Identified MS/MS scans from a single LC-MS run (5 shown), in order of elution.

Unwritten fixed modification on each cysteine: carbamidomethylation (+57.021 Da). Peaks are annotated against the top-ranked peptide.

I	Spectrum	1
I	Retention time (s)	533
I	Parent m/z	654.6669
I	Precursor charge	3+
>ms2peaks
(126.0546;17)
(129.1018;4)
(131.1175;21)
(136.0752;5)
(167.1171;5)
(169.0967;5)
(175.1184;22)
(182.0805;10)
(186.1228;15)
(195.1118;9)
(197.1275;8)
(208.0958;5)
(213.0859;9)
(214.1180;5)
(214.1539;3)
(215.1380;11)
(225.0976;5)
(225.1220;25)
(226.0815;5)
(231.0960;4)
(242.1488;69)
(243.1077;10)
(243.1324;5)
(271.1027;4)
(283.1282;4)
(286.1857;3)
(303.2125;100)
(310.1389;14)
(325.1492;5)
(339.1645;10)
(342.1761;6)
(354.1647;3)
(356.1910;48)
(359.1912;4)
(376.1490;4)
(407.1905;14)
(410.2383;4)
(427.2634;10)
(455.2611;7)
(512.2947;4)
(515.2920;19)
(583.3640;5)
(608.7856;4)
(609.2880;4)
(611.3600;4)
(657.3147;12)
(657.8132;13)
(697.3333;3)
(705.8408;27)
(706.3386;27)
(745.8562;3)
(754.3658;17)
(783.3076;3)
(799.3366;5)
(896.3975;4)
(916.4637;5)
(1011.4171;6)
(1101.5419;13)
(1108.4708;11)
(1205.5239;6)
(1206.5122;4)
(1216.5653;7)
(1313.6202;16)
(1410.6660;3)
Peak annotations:
175.1184: y1 +R
303.2125: y2 +K
515.2920: y4 +PD
916.4637: y7 +CQI
1101.5419: y9 +GQ
1216.5653: y10 +N[Deamidated]
608.7856: y10^2
1313.6202: y11 +P
657.3147: y11^2
1410.6660: y12 +P
705.8408: y12^2
754.3658: y13^2 +P
242.1488: b2 +LQ
356.1910: b3 +N
455.2611: b4 +V
286.1857: y2-NH3
697.3333: y12-NH3^2
745.8562: y13-NH3^2
225.1220: b2-NH3
339.1645: b3-NH3
214.1539: a2
427.2634: a4
167.1171: int. PP-CO
186.1228: int. NV-CO
195.1118: int. PP
197.1275: int. VP
213.0859: int. PN[Deamidated]
214.1180: int. NV
243.1077: int. QN
310.1389: int. PPN[Deamidated]
342.1761: int. QNV
407.1905: int. PPPN[Deamidated]
609.2880: y10^2 13C
657.8132: y11^2 13C
706.3386: y12^2 13C
Possible identities:
1. LQNVPPPN[Deamidated]GQCQIPDKR (99%)
Molecular formula: C83H136N26O27S; Intensity explained: 76%; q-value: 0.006

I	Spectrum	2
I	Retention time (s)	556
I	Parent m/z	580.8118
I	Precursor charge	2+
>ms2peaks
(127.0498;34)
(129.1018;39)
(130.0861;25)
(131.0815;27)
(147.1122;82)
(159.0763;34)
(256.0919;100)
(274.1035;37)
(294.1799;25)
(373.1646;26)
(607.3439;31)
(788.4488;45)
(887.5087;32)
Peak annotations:
147.1122: y1 +K
788.4488: y7
887.5087: y8 +V
274.1035: b3 +GSE
373.1646: b4 +V
129.1018: y1-H2O
130.0861: y1-NH3
127.0498: b2-H2O
256.0919: b3-H2O
Possible identities:
1. GSEVLDKDAVK (90%)
Molecular formula: C49H85N13O19; Intensity explained: 78%; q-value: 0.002

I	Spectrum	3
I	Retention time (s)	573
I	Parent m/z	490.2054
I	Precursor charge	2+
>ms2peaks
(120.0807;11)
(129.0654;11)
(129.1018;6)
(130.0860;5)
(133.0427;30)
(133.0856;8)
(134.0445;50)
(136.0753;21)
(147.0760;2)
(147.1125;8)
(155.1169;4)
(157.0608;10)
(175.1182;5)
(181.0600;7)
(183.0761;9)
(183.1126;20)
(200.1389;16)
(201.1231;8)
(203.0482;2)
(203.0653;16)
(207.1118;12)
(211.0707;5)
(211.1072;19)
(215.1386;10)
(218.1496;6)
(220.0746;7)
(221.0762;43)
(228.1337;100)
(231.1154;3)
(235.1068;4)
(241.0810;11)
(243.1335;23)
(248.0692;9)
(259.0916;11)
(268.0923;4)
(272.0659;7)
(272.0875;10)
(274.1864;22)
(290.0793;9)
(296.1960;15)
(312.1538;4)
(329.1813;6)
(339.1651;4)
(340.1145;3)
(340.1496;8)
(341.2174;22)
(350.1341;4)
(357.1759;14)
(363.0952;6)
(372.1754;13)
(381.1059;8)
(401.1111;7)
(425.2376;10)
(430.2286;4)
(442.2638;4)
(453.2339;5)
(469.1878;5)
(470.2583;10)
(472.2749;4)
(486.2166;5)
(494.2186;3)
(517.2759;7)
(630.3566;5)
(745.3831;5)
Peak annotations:
134.0445: y1 +D
221.0762: y2 +S
381.1059: y3 +C
228.1337: b2 +LN
341.2174: b3 +L
470.2583: b4 +E
203.0653: y2-H2O
363.0952: y3-H2O
211.1072: b2-NH3
453.2339: b4-NH3
200.1389: a2
442.2638: a4
339.1651: int. NLE-H2O
357.1759: int. NLE
372.1754: int. LEE
486.2166: int. NLEE
133.0427: imm C(cam)
Possible identities:
1. LNLEECSD (99%)
Molecular formula: C38H62N10O18S; Intensity explained: 49%; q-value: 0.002

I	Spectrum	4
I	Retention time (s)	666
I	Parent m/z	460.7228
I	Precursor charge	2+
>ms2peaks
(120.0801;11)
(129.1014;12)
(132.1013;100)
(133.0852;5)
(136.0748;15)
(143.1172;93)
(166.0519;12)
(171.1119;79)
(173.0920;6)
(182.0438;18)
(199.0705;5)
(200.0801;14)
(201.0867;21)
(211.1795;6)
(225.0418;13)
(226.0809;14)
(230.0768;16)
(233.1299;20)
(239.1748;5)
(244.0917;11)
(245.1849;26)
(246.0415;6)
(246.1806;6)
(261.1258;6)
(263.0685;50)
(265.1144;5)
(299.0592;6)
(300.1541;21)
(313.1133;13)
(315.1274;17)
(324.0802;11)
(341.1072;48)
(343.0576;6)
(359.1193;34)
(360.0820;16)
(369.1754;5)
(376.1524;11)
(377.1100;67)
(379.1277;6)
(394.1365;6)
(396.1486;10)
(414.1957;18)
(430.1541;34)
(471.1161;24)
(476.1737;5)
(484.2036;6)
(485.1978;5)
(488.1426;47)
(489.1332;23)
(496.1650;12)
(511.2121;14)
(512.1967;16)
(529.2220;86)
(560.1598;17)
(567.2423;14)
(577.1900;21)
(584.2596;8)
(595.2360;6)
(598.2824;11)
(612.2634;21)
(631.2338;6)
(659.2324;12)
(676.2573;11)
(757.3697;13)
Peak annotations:
132.1013: y1 +L
245.1849: y2 +L
171.1119: b2 +VA
300.1541: b3 +E
414.1957: b4 +N
529.2220: b5 +D
676.2573: b6 +M[Oxidation]
757.3697: y7-CH4SO
511.2121: b5-H2O
512.1967: b5-NH3
612.2634: b6-CH4SO
659.2324: b6-NH3
143.1172: a2
315.1274: int. AEN
341.1072: int. END-H2O
359.1193: int. END
376.1524: int. DM[Oxidation]L
377.1100: int. NDM[Oxidation]
430.1541: int. AEND
Possible identities:
1. VAENDM[Oxidation]LL (99%)
Molecular formula: C38H65N9O15S; Intensity explained: 56%; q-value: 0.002

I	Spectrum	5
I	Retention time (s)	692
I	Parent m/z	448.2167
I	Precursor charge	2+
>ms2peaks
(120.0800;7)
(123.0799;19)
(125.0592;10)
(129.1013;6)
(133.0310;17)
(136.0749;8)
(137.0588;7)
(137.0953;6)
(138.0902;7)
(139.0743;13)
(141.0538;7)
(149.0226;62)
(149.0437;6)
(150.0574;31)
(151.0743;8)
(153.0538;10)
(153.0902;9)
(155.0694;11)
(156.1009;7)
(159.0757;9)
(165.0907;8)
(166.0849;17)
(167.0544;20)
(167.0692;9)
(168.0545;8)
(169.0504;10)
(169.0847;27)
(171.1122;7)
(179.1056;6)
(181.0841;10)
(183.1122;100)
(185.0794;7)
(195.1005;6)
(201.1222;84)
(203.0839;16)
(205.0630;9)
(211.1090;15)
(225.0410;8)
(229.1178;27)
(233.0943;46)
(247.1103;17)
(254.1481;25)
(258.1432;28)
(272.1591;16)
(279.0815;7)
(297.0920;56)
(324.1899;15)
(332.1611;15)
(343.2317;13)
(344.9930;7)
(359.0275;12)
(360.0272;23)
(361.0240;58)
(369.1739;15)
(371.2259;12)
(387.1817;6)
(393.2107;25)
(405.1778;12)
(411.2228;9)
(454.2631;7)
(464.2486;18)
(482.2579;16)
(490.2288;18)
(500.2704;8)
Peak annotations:
150.0574: y1 +M
297.0920: y2 +M[Oxidation]
229.1178: b2 +EV
500.2704: b5 +LSA
233.0943: y2-CH4SO
279.0815: y2-H2O
332.1611: y3-CH4SO
211.1090: b2-H2O
324.1899: b3-H2O
411.2228: b4-H2O
482.2579: b5-H2O
201.1222: a2
254.1481: int. LSA-H2O
258.1432: int. SAV
272.1591: int. LSA
371.2259: int. VLSA
405.1778: int. SAVM[Oxidation]
Possible identities:
1. EVLSAVM[Oxidation]M (98%)
Molecular formula: C37H66N8O13S2; Intensity explained: 37%; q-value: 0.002

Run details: The sample originates from Arabidopsis thaliana. Digestion protease: trypsin. Acquisition details: instrument Q Exactive HF, fragmentation HCD.